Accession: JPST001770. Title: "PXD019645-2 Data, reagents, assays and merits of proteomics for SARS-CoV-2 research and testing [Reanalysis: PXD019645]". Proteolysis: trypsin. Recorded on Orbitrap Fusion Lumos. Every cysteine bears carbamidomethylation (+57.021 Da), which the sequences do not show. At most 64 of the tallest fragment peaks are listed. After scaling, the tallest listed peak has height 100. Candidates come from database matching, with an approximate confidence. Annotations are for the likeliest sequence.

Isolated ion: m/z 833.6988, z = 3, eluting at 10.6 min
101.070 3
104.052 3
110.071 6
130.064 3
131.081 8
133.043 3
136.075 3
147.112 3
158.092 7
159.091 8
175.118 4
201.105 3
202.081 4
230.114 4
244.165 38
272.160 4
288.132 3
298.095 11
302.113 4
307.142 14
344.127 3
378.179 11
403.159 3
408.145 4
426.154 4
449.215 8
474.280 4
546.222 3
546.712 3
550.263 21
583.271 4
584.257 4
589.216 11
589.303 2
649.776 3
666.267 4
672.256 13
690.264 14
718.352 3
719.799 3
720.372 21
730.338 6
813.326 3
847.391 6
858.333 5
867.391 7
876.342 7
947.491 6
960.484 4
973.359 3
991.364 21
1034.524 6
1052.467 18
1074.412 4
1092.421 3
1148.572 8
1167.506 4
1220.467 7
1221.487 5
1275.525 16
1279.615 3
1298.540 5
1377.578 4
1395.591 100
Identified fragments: 147.11 y1, 307.14 y2, 378.18 y3, 449.22 y4, 550.26 y5, 720.37 y7, 947.49 y9, 1034.52 y10, 1148.57 y11, 1279.62 y12, 298.10 b2, 426.15 b3, 589.22 b4, 690.26 b5, 876.34 b6, 991.36 b7, 1092.42 b8, 546.71 b8++, 1220.47 b9, 408.15 b3-H2O, 672.26 b5-H2O, 858.33 b6-H2O, 973.36 b7-H2O, 1074.41 b8-H2O, 202.08 int. NS, 230.11 int. TQ, 272.16 int. GIT, 288.13 int. TW, 302.11 int. WD, 403.16 int. TWD, 101.07 Imm-Q, 104.05 Imm-M, 110.07 Imm-H, 133.04 Imm-C(cam), 136.08 Imm-Y, 159.09 Imm-W
Peptide: HCQYTWDTQMNSNLGITAACK
Certainty: firm, 99%
Could also be: none close
Modifications: only the fixed ones; Elemental formula: C104H159N31O35S3; Precursor error: -1.3 ppm; Intensity explained: 48%; Cleavages seen: 17 of 20; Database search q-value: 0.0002; Residues the ladder does not order: H1-C2, N13-L14, G15-I16